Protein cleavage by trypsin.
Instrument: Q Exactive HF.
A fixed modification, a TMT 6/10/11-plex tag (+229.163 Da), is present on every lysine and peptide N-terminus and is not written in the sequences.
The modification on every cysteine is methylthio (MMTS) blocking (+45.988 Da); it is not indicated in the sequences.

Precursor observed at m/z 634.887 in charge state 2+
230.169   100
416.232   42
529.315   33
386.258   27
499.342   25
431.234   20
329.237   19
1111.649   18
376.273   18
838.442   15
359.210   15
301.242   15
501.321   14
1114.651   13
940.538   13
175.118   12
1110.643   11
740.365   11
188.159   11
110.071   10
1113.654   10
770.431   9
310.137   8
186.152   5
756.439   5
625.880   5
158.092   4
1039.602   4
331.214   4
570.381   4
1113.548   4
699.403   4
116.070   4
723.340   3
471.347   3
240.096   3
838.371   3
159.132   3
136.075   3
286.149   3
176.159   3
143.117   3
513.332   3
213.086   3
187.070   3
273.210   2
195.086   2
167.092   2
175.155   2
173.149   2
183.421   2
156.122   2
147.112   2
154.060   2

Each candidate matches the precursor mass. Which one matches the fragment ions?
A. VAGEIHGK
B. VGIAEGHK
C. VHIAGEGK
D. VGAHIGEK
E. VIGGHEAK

VGIAEGHK (B). Matched b and y ion counts: 3 for A, 9 for B, 3 for C, 4 for D and 5 for E.

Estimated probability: 99%
Annotated peaks:
  110.071 imm(H)
  230.169 whole tag
  301.242 a1
  329.237 b1
  376.273 y1
  386.258 b2
  471.347 a3
  499.342 b3
  513.332 y2
  570.381 b4
  625.880 p-H2O²⁺
  756.439 b6
  770.431 y5
  940.538 y7
Likely interfering peptide: EGIPPDQQR, charge 2, m/z 634.84; its peaks: y1 175.118, b2 416.232, y3 431.234, b3 529.315, y6 740.365, b6 838.442